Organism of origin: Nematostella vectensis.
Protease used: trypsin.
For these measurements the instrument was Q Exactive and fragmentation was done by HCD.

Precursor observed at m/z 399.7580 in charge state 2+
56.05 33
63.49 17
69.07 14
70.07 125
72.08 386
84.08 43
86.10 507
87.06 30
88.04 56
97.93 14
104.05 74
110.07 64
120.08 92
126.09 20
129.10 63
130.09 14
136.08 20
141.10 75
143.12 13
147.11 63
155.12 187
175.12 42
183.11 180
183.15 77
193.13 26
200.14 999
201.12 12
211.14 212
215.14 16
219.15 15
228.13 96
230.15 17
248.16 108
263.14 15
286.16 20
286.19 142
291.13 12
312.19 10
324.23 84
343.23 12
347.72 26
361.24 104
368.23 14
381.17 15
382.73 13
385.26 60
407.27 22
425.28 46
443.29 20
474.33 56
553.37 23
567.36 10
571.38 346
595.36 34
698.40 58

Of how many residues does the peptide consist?
The peptide has 7 residues.

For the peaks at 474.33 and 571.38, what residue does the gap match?
The peaks are 97.05 apart, matching proline (P) with residue mass 97.05.

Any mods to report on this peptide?
No, none.

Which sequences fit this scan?
1) NIPLLTK - fairly confident, 95%

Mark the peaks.
147.11 [y1], 248.16 [y2], 361.24 [y3], 474.33 [y4], 571.38 [y5], 286.19 [y5^2], 228.13 [b2], 129.10 [y1-H2O], 130.09 [y1-NH3], 230.15 [y2-H2O], 343.23 [y3-H2O], 553.37 [y5-H2O], 87.06 [a1], 200.14 [a2], 183.15 [internal IP-CO], 211.14 [internal IP], 215.14 [internal LT], 324.23 [internal IPL], 425.28 [internal PLLT], 70.07 [imm P], 84.08 [imm K-NH3], 86.10 [imm L/I]

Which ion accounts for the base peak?
The ion observed at m/z 200.14 is a2. It represents the first 2 residues (NI), charge 1+, minus CO.

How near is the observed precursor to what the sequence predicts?
The theoretical value, m/z 399.7578, yields a relative error of +0.4 ppm.

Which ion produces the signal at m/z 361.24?
m/z 361.24 is y3: the last 3 residues (LTK), charge 1+.